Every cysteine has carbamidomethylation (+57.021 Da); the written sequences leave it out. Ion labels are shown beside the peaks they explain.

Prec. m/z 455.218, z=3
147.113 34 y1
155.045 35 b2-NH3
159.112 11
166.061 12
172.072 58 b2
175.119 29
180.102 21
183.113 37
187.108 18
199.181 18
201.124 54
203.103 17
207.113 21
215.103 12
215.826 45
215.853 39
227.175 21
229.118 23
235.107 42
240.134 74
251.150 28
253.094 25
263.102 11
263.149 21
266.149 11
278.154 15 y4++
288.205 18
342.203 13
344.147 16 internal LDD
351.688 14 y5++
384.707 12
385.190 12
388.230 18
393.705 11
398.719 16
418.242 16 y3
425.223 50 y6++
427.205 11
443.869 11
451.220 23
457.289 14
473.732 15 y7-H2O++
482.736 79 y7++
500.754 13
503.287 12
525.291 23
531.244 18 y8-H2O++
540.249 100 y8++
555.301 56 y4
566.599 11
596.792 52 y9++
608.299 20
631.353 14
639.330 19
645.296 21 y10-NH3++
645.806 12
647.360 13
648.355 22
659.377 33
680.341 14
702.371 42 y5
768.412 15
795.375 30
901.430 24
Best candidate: GNLDDFFHRDK
Confidence in the match: near certain, 99%
Modifications: none; Formula: C60H86N18O19; Calculated monoisotopic mass: 1362.6317 Da; Intensity explained: 38%; Backbone bonds with an ion: 8 of 10; Source protein: Fibrinogen alpha chain (FGA, P02672); Residues: 500-510; Observed mass: 1362.632 Da; Order taken from the database: G1-N2, R9-D10

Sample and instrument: The sample is from Bos taurus. The sample: material: testes parenchyma. The digest was prepared with trypsin. MS/MS on Q Exactive, fragmentation by HCD.